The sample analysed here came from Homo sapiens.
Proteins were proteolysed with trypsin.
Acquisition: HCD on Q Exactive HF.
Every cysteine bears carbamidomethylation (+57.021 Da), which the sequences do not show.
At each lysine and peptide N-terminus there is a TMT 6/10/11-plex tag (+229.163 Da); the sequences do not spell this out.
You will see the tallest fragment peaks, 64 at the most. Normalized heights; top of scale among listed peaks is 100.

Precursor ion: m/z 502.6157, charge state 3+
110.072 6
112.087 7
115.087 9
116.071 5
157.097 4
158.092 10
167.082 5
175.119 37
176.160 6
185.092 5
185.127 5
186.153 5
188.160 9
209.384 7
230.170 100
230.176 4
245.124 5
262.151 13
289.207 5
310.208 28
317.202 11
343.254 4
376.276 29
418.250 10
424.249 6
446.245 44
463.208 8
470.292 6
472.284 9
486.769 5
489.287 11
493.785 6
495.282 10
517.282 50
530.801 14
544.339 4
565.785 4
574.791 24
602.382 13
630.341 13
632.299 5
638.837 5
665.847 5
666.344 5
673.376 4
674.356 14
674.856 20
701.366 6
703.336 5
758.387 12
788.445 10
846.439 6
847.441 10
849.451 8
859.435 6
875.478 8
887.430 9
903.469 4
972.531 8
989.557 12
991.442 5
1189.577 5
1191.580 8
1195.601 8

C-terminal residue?
The residue is lysine (K).

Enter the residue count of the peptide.
10 amino acid residues.

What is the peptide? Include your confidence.
#1 SEAPSGESRK 99%

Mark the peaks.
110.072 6 n/a
112.087 7 imm. R-NH3
115.087 9 n/a
116.071 5 n/a
157.097 4 internal-PS-CO
158.092 10 n/a
167.082 5 internal-PS-H2O
175.119 37 n/a
176.160 6 n/a
185.092 5 internal-PS
185.127 5 n/a
186.153 5 n/a
188.160 9 n/a
209.384 7 n/a
230.170 100 whole tag
230.176 4 n/a
245.124 5 n/a
262.151 13 n/a
289.207 5 a1
310.208 28 y3^2
317.202 11 b1
343.254 4 n/a
376.276 29 y1
418.250 10 a2
424.249 6 n/a
446.245 44 b2
463.208 8 n/a
470.292 6 n/a
472.284 9 n/a
486.769 5 y7-NH3^2
489.287 11 a3
493.785 6 n/a
495.282 10 y7^2
517.282 50 b3
530.801 14 y8^2
544.339 4 n/a
565.785 4 b9^2
574.791 24 n/a
602.382 13 y3-NH3
630.341 13 n/a
632.299 5 n/a
638.837 5 n/a
665.847 5 n/a
666.344 5 n/a
673.376 4 a5
674.356 14 n/a
674.856 20 n/a
701.366 6 b5
703.336 5 n/a
758.387 12 b6
788.445 10 y5-NH3
846.439 6 n/a
847.441 10 n/a
849.451 8 n/a
859.435 6 a7
875.478 8 y6-NH3
887.430 9 b7
903.469 4 n/a
972.531 8 y7-NH3
989.557 12 y7
991.442 5 n/a
1189.577 5 n/a
1191.580 8 n/a
1195.601 8 n/a

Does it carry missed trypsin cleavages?
1, after R9.